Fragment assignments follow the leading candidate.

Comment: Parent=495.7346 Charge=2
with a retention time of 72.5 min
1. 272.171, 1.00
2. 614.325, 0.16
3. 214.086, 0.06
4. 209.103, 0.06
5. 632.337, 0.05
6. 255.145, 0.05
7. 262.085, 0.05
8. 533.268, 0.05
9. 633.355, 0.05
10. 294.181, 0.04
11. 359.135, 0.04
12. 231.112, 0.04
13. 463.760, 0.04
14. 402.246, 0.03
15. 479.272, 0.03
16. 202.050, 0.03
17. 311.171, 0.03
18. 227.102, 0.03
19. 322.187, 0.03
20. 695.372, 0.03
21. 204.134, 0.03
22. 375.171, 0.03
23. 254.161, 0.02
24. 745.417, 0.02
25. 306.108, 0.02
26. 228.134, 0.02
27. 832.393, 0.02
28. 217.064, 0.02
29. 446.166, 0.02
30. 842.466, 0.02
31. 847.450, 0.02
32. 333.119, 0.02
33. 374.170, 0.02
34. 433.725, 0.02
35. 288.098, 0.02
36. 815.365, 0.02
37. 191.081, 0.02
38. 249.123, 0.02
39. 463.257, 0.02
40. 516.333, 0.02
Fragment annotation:
internal NL	228.134
y2-H2O	254.161
y2-NH3	255.145
y2	272.171
internal SW(diox)-H2O	288.098
internal SW(diox)	306.108
internal W(diox)N	333.119
b3-H2O	359.135
y5	614.325
y6-NH3	815.365
y6	832.393
Candidate sequences:
1. ASW(diox)NLDPR | toss-up

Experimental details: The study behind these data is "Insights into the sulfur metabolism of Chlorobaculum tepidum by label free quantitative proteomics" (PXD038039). The sample comes from Chlorobaculum tepidum TLS. Recorded for this sample: material: whole cell lysate; time: 40 hours post incubation. Protease for the digest: trypsin. The fragments were produced by HCD.